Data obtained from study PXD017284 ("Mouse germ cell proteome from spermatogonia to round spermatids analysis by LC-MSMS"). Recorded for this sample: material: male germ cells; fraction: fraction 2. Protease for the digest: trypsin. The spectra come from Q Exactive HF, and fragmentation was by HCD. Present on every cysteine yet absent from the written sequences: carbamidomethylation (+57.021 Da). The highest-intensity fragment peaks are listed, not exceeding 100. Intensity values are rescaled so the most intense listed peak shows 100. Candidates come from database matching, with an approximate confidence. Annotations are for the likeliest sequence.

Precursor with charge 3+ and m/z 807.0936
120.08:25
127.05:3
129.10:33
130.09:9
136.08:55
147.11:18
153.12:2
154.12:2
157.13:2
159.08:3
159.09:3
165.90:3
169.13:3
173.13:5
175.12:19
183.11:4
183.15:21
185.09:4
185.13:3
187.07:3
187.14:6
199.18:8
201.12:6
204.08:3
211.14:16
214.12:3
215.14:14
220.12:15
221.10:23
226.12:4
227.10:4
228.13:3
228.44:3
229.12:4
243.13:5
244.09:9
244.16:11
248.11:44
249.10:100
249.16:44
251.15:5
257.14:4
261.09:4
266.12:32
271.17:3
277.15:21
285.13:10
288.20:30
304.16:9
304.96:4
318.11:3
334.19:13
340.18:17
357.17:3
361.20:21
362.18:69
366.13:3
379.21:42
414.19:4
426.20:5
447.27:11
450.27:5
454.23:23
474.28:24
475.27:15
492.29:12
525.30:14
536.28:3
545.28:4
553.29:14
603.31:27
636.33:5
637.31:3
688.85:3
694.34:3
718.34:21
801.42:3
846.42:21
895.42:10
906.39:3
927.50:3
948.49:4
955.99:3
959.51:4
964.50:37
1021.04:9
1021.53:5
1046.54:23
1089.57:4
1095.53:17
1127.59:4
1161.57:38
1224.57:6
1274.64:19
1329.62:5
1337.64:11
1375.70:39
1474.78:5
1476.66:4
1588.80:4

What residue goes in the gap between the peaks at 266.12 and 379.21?
The difference is 113.09, which corresponds to leucine or isoleucine (L/I), residue mass 113.08.

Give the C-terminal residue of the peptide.
R = arginine.

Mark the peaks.
int(VT-CO)	173.13
y1	175.12
int(VT-H2O)	183.11
int(IP-CO)	183.15
int(EG)	187.07
int(TI-CO)	187.14
int(VT)	201.12
int(IP)	211.14
int(NV)	214.12
int(TI)	215.14
int(ID)	229.12
int(LE)	243.13
int(EN)	244.09
b2-H2O	248.11
b2-NH3	249.10
int(HI)	251.15
b2	266.12
y2-NH3	271.17
y2	288.20
int(PLE)	340.18
int(LEN)	357.17
b3-H2O	361.20
b3-NH3	362.18
b3	379.21
int(PLEN)	454.23
b4-H2O	474.28
b4-NH3	475.27
b4	492.29
int(PLENV)	553.29
y5	603.31
y6	718.34
precursor-NH3^3	801.42
y7	846.42
b8-H2O	927.50
y17-NH3^2	955.99
y8	959.51
y17^2	964.50
y18^2	1021.04
y9	1046.54
y10	1161.57
y11	1274.64
y12	1375.70
y13	1474.78
y14	1588.80

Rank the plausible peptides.
- QHIIPLENVTIDSIKDEGELR - 99%

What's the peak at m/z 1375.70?
m/z 1375.70, ion y12, the last 12 residues (TIDSIKDEGELR), charge 1+.

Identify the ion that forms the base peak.
At m/z 249.10 the ion is b2-NH3, which denotes the first 2 residues (QH), charge 1+ after loss of ammonia.

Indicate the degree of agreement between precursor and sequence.
Theoretical m/z = 807.0991, thus error = -6.8 ppm.

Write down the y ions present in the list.
y1, y2, y5, y6, y7, y8, y9, y10, y11, y12, y13, y14, y17 and y18.